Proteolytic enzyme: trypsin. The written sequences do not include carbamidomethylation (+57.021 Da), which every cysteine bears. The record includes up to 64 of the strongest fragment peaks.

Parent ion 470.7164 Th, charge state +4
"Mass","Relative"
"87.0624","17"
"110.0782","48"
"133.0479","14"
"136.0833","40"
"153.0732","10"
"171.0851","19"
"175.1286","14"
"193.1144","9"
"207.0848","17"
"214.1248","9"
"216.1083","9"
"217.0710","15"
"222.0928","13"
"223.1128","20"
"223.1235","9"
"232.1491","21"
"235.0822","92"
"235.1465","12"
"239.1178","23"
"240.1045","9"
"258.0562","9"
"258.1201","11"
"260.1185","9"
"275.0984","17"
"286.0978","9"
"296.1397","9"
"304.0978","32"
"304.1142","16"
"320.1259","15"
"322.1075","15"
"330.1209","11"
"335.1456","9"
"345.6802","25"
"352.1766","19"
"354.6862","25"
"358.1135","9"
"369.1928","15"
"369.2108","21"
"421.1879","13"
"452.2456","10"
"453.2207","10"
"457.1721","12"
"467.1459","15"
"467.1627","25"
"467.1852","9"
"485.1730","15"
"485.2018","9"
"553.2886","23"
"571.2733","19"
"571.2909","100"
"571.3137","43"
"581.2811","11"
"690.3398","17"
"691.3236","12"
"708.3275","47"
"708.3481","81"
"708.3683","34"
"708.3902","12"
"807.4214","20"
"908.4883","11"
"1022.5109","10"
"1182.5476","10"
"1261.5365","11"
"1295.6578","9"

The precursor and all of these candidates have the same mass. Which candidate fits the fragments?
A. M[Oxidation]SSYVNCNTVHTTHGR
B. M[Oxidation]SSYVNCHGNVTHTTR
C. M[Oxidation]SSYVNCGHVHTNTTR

A; M[Oxidation]SSYVNCNTVHTTHGR. Matching the b and y ions to the spectrum gives 9 for A, 4 for B and 4 for C.

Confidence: high
Fragment assignments:
571.2909 → y5
708.3481 → y6
304.0978 → b3-H2O
345.6802 → y6-H2O++
467.1627 → b4-H2O
354.6862 → y6++
553.2886 → y5-H2O
807.4214 → y7
352.1766 → y3-NH3
690.3398 → y6-H2O
322.1075 → b3
485.1730 → b4
369.1928 → y3
691.3236 → y6-NH3
457.1721 → a4
1182.5476 → y10
1022.5109 → y9
453.2207 → y4-NH3